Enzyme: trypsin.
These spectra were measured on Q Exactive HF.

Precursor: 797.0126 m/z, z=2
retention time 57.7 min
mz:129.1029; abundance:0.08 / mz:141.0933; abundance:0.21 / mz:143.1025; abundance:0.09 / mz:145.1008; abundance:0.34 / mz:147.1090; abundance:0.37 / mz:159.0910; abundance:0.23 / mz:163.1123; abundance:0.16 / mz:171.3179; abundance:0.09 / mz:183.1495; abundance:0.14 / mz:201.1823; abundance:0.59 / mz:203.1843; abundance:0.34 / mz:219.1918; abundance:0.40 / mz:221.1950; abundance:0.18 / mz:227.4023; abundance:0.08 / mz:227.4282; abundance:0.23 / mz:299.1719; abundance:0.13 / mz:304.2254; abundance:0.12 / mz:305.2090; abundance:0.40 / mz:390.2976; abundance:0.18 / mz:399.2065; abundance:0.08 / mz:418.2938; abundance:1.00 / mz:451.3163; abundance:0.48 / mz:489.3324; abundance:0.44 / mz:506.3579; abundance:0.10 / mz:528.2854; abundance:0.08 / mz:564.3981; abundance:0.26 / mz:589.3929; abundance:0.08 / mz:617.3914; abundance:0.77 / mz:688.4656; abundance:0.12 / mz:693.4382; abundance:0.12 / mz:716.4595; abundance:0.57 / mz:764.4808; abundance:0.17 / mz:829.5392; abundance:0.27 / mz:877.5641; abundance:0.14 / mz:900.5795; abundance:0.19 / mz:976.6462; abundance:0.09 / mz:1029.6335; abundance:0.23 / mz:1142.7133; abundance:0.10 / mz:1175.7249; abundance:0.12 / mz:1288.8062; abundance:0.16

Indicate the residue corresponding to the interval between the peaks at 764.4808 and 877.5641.
gap=113.0833; residue=leucine or isoleucine (L/I); residue mass=113.0841

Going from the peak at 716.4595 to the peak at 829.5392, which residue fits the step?
The distance between the peaks is 113.0797, which fits the residue mass of leucine or isoleucine (L/I), 113.0841.

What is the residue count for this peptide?
9 residues long.

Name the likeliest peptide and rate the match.
(+304.21)-LLQGIAELK(+304.21) (confidence 99%)

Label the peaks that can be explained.
299.1719 = internal LQG, 305.2090 = intact tag, 390.2976 = a_1, 418.2938 = b_1, 451.3163 = y_1, 564.3981 = y_2, 688.4656 = a_4, 693.4382 = y_3, 716.4595 = b_4, 764.4808 = y_4, 829.5392 = b_5, 877.5641 = y_5, 900.5795 = b_6, 1029.6335 = b_7, 1142.7133 = b_8, 1175.7249 = y_8